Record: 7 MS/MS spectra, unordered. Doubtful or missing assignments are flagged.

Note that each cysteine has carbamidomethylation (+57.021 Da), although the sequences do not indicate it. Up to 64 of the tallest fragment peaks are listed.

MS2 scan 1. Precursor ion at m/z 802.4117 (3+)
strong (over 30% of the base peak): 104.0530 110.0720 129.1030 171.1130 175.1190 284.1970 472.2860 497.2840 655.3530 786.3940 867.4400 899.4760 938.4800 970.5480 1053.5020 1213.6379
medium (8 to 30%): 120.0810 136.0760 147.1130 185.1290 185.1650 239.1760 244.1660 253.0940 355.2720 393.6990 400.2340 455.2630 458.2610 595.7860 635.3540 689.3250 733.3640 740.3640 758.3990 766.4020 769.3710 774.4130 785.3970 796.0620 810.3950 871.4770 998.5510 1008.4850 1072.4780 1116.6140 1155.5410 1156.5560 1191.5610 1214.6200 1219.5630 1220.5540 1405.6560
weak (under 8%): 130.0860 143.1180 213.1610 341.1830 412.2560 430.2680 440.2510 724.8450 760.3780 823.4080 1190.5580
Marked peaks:
175.1190  y1
472.2860  y4
635.3540  y5
766.4020  y6
867.4400  y7
938.4800  y8
1053.5020  y9
1190.5580  y10
595.7860  y10++
1405.6560  y12
655.3530  b6
786.3940  b7
393.6990  b7++
899.4760  b8
998.5510  b9
1213.6379  b11
733.3640  b13++
455.2630  y4-NH3
769.3710  b7-NH3
724.8450  b13-NH3++
760.3780  b14-NH3++
810.3950  b15-H2O++
758.3990  a7
871.4770  a8
970.5480  a9
796.0620  precursor-NH3+++
185.1650  internal IV-CO
213.1610  internal IV
253.0940  internal HD
104.0530  Imm-M
110.0720  Imm-H
136.0760  Imm-Y
1191.5610  y10 isotope
Suggested sequence: RLSSPNMIVTNHDATMYPSLR with an M+2 precursor [90%]
Modifications: none

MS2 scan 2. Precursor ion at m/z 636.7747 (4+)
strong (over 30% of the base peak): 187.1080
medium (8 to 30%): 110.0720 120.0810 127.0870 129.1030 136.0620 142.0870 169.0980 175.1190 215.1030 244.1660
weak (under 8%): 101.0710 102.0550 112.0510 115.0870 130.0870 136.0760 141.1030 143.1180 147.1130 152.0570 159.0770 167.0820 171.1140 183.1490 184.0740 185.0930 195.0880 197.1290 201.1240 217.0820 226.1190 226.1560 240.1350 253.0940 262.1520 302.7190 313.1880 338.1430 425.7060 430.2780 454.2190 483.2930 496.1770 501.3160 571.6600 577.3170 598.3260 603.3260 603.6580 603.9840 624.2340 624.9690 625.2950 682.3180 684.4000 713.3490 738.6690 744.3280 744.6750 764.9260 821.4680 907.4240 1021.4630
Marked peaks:
147.1130  y1
244.1660  y2
215.1030  b2
129.1030  y1-H2O
130.0870  y1-NH3
226.1560  y2-H2O
313.1880  y3-H3PO4
483.2930  y5-H3PO4
598.3260  y6-H3PO4
713.3490  y7-H3PO4
425.7060  y8-H3PO4++
907.4240  y9-H3PO4
454.2190  y9-H3PO4++
1021.4630  y10-H3PO4
625.2950  y12-H3PO4++
187.1080  a2
143.1180  internal VA-CO
171.1140  internal VA
195.0880  internal GH
253.0940  internal DH
101.0710  Imm-Q
102.0550  Imm-E
110.0720  Imm-H
Suggested sequence: DVADGDHQKETEVNGHDDAVS[Phospho]PK with an M+1 precursor [98%]
Modifications: phosphorylation on S21

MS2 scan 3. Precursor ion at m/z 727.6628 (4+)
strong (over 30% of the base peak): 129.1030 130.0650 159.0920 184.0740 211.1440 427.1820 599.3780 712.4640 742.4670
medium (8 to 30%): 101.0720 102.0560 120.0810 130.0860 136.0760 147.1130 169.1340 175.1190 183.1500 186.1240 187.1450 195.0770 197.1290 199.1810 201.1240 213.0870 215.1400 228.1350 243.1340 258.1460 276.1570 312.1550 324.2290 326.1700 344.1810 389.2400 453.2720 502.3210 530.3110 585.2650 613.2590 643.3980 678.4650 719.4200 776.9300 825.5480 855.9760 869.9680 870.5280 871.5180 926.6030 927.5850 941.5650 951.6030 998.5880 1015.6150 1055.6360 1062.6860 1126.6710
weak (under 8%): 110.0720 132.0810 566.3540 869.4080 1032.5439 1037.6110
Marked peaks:
147.1130  y1
276.1570  y2
389.2400  y3
502.3210  y4
599.3780  y5
712.4640  y6
825.5480  y7
926.6030  y8
1055.6360  y9
530.3110  b4
643.3980  b5
742.4670  b6
870.5280  b7
941.5650  b8
998.5880  b9
1126.6710  b10
719.4200  b13++
776.9300  b14++
869.9680  b15++
129.1030  y1-H2O
130.0860  y1-NH3
258.1460  y2-H2O
1037.6110  y9-H2O
678.4650  b6-CH4SO
1062.6860  b10-CH4SO
1032.5439  b18-H2O++
169.1340  internal PV-CO
183.1500  internal LP-CO
186.1240  internal GK
187.1450  internal TL-CO
197.1290  internal PV
211.1440  internal LP
215.1400  internal TL
228.1350  internal VQ
243.1340  internal IE
312.1550  internal PVD
324.2290  internal LLP
326.1700  internal IET-H2O
344.1810  internal IET
427.1820  internal PVDD
453.2720  internal PLLE
613.2590  internal PVDDW
101.0720  Imm-Q
102.0560  Imm-E
159.0920  Imm-W
Suggested sequence: RIM[Oxidation]LLVQAGKPVDDWIETLLPLLEK with an M+1 precursor [99%]
Modifications: oxidation on M3

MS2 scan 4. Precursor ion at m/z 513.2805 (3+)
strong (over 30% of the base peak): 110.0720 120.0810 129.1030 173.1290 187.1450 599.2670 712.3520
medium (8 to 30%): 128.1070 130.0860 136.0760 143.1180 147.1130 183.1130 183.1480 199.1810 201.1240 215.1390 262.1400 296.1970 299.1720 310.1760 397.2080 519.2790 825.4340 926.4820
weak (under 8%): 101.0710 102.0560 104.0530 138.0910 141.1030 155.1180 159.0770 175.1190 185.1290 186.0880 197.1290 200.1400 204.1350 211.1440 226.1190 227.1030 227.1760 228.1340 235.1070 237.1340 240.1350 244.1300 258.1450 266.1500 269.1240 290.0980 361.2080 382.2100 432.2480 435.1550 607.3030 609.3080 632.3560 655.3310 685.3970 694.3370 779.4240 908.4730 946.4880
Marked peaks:
147.1130  y1
262.1400  y2
361.2080  y3
432.2480  y4
519.2790  y5
632.3560  y6
779.4240  y7
655.3310  y12++
258.1450  b5++
129.1030  y1-H2O
130.0860  y1-NH3
244.1300  y2-H2O
211.1440  b2-NH3
141.1030  b3-H2O++
102.0560  Imm-E
120.0810  Imm-F
Suggested sequence: KVASEKDFLSAVDK with an M+1 precursor [99%]
Modifications: none

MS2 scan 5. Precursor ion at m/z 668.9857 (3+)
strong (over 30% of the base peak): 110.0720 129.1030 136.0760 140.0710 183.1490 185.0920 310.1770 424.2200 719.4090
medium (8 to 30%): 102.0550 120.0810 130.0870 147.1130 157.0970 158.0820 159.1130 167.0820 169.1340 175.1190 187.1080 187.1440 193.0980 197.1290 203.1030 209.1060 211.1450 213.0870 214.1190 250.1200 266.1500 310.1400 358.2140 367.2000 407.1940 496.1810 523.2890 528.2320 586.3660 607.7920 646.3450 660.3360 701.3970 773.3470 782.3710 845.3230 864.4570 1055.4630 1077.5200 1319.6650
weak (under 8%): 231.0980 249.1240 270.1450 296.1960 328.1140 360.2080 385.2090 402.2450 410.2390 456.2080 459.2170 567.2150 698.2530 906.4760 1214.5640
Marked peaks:
147.1130  y1
310.1770  y2
424.2200  y3
523.2890  y4
719.4090  y6
360.2080  y6++
1077.5200  y10
607.7920  y11++
782.3710  y14++
231.0980  b2
129.1030  y1-H2O
130.0870  y1-NH3
407.1940  y3-NH3
213.0870  b2-H2O
310.1400  b3-H2O
102.0550  a1
203.1030  a2
296.1960  internal PVV
358.2140  internal PIF
410.2390  internal PVVN
110.0720  Imm-H
120.0810  Imm-F
136.0760  Imm-Y
Suggested sequence: ETPIFMAHGDADPVVNYK with an M+1 precursor [99%]
Modifications: none

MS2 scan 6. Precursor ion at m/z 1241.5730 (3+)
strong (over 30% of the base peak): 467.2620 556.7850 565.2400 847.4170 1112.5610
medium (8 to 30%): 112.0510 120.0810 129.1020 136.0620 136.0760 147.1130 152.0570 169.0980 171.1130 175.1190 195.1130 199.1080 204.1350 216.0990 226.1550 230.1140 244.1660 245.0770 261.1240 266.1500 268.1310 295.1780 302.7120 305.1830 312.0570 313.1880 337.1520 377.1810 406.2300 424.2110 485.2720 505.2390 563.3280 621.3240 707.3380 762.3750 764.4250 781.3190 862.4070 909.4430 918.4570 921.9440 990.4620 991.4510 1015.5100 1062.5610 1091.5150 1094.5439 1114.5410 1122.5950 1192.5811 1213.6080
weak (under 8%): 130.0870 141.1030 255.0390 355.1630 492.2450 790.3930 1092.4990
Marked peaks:
147.1130  y1
204.1350  y2
305.1830  y3
406.2300  y4
621.3240  y6
847.4170  y8
424.2110  y8++
918.4570  y9
1015.5100  y10
1112.5610  y11
556.7850  y11++
1213.6080  y12
909.4430  y18++
129.1020  y1-H2O
130.0870  y1-NH3
1094.5439  y11-H2O
266.1500  internal PPA
492.2450  internal PPAPE
120.0810  Imm-F
Suggested sequence: ALPTSS[Phospho]PTATTTTSSADFSSSLSTETPPAPESQTTGK with an M+1 precursor [90%]
Modifications: phosphorylation on S6

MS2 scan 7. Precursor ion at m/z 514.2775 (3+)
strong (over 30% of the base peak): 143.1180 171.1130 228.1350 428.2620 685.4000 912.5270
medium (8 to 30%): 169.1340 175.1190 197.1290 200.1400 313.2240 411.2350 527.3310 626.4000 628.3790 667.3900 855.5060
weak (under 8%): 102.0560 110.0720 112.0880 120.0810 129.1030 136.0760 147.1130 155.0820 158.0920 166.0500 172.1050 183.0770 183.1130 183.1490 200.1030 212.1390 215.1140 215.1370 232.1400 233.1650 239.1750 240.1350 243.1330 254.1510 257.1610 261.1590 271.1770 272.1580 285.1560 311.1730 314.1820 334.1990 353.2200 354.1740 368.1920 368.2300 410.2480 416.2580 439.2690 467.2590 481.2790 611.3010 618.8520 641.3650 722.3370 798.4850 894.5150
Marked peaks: none made
Suggested sequence: unassigned

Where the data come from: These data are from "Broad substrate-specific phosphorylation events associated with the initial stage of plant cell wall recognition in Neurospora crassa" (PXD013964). In terms of species, the sample is from Neurospora crassa. The proteins underwent trypsin digestion. Measurements were performed with Q Exactive as the instrument.